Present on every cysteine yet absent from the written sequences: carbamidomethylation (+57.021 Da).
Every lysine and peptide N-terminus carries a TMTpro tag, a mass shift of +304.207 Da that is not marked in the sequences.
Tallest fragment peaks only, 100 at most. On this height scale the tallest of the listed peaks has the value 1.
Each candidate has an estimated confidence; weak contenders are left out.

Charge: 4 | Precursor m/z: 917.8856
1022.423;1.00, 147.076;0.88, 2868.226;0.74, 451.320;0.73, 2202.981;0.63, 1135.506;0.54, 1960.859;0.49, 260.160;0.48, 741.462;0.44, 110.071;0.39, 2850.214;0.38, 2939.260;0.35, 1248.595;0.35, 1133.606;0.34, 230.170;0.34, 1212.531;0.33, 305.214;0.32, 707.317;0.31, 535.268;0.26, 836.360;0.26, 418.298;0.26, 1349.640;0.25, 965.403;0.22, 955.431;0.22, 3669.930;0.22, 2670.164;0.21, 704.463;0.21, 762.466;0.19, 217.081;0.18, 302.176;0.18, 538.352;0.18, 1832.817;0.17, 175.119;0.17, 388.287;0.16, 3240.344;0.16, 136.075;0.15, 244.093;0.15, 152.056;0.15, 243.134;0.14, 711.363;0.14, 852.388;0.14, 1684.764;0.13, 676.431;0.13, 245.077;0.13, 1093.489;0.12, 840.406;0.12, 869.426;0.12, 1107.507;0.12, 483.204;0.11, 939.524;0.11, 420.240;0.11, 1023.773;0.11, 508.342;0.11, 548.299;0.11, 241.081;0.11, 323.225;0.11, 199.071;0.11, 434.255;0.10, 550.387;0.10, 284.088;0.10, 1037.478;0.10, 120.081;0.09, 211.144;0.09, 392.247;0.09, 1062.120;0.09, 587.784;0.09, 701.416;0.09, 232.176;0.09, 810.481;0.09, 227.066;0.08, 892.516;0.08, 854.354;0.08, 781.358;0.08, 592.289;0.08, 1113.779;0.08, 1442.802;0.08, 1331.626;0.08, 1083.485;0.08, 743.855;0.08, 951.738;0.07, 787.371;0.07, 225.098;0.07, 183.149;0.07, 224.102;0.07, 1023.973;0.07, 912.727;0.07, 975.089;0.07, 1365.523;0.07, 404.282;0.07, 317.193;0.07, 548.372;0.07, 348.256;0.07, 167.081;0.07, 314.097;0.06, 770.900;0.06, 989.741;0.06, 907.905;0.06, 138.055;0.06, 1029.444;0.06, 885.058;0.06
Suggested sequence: DDGDEEGLLTHSEEELEHS(ph)QDTDAEDGALQ [50%] or DDGDEEGLLTHSEEELEHSQDT(ph)DAEDGALQ [50%]
The site of the modification is ambiguous.
Identified fragments, taking the likeliest candidate: 110.07: imm(H), 147.08: y1, 199.07: internal-SE-H2O, 217.08: internal-SE, 225.10: internal-HS, 227.07: internal-DE-H2O, 243.13: y2-NH3, 244.09: internal-QD, 245.08: internal-DE, 260.16: y2, 305.21: cleaved tag, 392.25: a1, 420.24: b1, 535.27: b2, 592.29: b3, 707.32: b4, 743.86: b11++, 787.37: b12++, 836.36: b5, 965.40: b6, 1022.42: b7, 1037.48: b16++, 1107.51: a8, 1135.51: b8, 1248.60: b9, 1331.63: b10-H2O, 1349.64: b10, 1684.76: b13-H2O, 1960.86: b15, 2202.98: b17, 2868.23: b23-H3PO4, 2939.26: b24-H3PO4, 3240.34: b27-H3PO4

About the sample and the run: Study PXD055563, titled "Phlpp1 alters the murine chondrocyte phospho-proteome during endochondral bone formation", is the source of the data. The origin of the sample is Mus musculus. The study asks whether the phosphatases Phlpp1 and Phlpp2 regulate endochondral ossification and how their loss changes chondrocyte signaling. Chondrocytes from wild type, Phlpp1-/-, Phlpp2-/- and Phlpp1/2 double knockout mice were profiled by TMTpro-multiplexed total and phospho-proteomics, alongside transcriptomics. The sample: material: chondrocytes; extract: phosphopeptide enriched (Fe-NTA); fraction: 05. Proteolysis was carried out with trypsin. The instrument was Orbitrap Fusion Lumos.